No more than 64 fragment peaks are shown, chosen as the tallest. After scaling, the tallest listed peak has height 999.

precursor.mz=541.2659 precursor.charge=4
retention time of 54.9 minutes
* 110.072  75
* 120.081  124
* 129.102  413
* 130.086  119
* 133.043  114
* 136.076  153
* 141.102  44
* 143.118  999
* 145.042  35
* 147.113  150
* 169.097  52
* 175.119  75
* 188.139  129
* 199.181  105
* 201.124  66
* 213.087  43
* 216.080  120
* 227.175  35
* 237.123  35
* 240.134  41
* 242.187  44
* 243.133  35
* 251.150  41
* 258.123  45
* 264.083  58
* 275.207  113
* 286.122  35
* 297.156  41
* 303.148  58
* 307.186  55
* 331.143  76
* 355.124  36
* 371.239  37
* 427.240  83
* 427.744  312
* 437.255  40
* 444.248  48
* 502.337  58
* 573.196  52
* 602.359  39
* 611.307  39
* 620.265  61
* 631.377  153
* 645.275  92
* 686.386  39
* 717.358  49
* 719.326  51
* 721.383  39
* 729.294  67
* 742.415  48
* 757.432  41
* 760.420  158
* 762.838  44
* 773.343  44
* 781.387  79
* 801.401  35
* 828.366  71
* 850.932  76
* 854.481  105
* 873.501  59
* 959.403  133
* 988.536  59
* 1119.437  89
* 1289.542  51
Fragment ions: 147.11 -> y(1)+ +K; 275.21 -> y(2)+ +K; 502.34 -> y(4)+ +NI; 631.38 -> y(5)+ +E; 760.42 -> y(6)+ +E; 873.50 -> y(7)+ +L; 437.26 -> y(7)++; 988.54 -> y(8)+ +D; 801.40 -> y(13)++; 850.93 -> y(14)++ +V; 611.31 -> y(15)+++ +M; 331.14 -> b(2)+ +(cam)-LC(cam); 717.36 -> b(5)+ +MVR; 1289.54 -> b(10)+; 645.28 -> b(10)++; 129.10 -> y(1)-H2O+; 130.09 -> y(1)-NH3+; 307.19 -> y(5)-H2O++; 742.42 -> y(6)-H2O+; 143.12 -> a(1)+; 303.15 -> a(2)+; 242.19 -> internal IK; 243.13 -> internal LE; 573.20 -> internal PC(cam)EAD; 133.04 -> C(cam) immonium
Leading candidate: (cam)-LC(cam)MVRPC(cam)EADLEENIKK (very likely)
Modified residues: carbamidomethylation on the N-terminus, carbamidomethylation on C2 and carbamidomethylation on C7
Monoisotopic mass: 2161.0330 Da
Share of listed intensity explained: 53%
Bond coverage: 11 of 16
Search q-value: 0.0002
Protein's organism: Homo sapiens
Neutral mass: 2161.034 Da

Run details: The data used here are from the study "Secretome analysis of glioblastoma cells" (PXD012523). The sample was prepared from Homo sapiens. Conditioned medium filtered and concentrated (10 kDa), ethanol-precipitated, trypsin in-solution digest, SPE desalting; 1 µg peptide on nano-RSLC C18 50 cm, 180 min gradient, Q Exactive Plus, DDA top15 HCD. Proteolytic enzyme: trypsin. Fragmented using HCD.